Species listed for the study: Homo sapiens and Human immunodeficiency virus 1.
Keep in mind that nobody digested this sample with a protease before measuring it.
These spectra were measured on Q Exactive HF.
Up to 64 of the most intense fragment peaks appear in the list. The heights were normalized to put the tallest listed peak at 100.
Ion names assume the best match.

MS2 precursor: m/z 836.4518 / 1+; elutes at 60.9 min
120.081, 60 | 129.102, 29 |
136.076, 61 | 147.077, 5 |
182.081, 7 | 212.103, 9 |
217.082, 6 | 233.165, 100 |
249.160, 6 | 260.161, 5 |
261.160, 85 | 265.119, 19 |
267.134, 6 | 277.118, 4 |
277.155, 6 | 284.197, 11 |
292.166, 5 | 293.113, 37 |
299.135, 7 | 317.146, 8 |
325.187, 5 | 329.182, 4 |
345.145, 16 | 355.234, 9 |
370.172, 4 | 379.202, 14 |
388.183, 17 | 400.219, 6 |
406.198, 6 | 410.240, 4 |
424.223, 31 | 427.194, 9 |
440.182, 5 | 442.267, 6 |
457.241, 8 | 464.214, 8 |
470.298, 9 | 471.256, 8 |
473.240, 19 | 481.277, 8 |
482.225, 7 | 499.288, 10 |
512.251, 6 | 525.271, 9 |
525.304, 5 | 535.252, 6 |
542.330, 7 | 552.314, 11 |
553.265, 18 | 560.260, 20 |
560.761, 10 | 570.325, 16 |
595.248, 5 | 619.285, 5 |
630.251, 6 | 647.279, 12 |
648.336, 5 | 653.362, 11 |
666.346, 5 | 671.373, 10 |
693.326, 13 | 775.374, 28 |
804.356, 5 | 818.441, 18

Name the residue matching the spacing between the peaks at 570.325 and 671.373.
gap=101.048; residue=threonine (T); residue mass=101.048

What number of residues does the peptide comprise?
9 amino acid residues.

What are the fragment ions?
{"y2 +TF": 267.13, "y5 +SGA": 482.23, "y6 +A": 553.27, "y7 +L": 666.35, "b3 +AVL": 284.20, "b4 +A": 355.23, "b5 +S": 442.27, "b6 +G": 499.29, "b7 +A": 570.33, "b8 +T": 671.37, "y5-H2O": 464.21, "y6-H2O": 535.25, "y7-H2O": 648.34, "b6-H2O": 481.28, "b7-H2O": 552.31, "b8-H2O": 653.36, "a7": 542.33, "p-H2O": 818.44, "internal SGAT": 317.15, "internal LASG": 329.18, "immonium F": 120.08}

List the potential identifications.
AVLASGATF, probability 0.99

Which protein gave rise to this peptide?
Cytochrome c oxidase subunit 7B, mitochondrial (COX7B, P24311, Homo sapiens), residues 40 to 48.

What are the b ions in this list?
b3, b4, b5, b6, b7 and b8.

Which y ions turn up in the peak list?
y2, y5, y6 and y7.

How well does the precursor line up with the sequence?
Computed m/z 836.4512, giving +0.7 ppm error.